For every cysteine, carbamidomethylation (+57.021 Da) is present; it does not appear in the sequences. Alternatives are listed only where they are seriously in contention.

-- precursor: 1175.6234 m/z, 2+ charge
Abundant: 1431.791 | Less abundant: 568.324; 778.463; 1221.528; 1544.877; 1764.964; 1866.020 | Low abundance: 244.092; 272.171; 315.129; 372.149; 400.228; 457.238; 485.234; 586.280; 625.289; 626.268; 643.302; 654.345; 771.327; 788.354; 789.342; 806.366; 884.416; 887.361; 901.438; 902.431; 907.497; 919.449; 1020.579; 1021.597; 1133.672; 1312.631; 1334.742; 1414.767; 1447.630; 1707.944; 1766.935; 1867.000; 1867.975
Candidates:
1. NEAGLTGYIPSNILEPLPAGAPR - almost certain
Theoretical neutral mass: 2349.2329 Da; Precursor mass error: -0.3 ppm; Share of listed intensity explained: 85%; Bonds covered: 16 of 22; Order taken from the database: N1-E2, S11-N12, P16-L17, P18-A19, G20-A21, P22-R23
Fragment annotation: {"244.09": "b2", "272.17": "y2", "315.13": "b3", "372.15": "b4", "400.23": "y4", "457.24": "a5", "485.23": "b5", "568.32": "y6", "586.28": "b6", "625.29": "b7-H2O", "626.27": "b7-NH3", "643.30": "b7", "654.35": "int(PSNILE)", "778.46": "y8", "788.35": "b8-H2O", "789.34": "b8-NH3", "806.37": "b8", "901.44": "b9-H2O", "902.43": "b9-NH3", "907.50": "y9", "919.45": "b9", "1020.58": "y10", "1133.67": "y11", "1334.74": "y13", "1414.77": "y14-NH3", "1431.79": "y14", "1544.88": "y15", "1707.94": "y16", "1764.96": "y17", "1866.02": "y18"}

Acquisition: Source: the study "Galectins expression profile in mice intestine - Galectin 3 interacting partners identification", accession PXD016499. The analysed material came from Mus musculus. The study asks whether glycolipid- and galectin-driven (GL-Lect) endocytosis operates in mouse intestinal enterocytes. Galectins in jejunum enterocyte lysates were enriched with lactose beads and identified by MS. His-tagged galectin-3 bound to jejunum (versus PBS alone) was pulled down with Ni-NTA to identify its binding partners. Experimental condition: strain: C57BL/6; material: jejunum enterocytes. The digest was prepared with trypsin. Fragment ions were generated by HCD.